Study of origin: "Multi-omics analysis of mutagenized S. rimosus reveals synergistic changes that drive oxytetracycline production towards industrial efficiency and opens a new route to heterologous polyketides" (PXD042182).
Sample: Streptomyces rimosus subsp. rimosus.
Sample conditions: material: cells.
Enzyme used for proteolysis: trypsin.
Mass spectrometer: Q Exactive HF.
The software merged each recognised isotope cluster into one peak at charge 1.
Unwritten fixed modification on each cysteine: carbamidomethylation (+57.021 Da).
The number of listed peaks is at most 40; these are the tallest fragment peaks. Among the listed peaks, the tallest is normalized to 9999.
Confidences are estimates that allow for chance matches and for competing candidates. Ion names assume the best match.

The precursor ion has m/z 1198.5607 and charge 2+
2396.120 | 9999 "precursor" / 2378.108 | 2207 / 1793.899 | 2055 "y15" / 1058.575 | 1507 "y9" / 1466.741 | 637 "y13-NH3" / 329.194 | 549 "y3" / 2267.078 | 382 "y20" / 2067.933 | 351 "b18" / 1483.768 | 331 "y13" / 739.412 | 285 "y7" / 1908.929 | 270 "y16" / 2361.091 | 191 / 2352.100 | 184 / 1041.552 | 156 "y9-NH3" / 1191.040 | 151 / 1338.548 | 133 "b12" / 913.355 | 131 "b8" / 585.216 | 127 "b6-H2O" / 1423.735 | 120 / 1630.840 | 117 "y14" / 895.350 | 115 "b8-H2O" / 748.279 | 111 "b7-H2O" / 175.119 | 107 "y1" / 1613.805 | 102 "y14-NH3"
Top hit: EGTAEDYFPVNDYRPLAEGPR
Probability: 90%
Intensity explained: 86%
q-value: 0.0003
Source protein: Inosamine-phosphate amidinotransferase 1 (strB1, A0ABY3ZDF8)
Location: 365-385
Protein's organism: Streptomyces rimosus
Observed mass: 2395.107 Da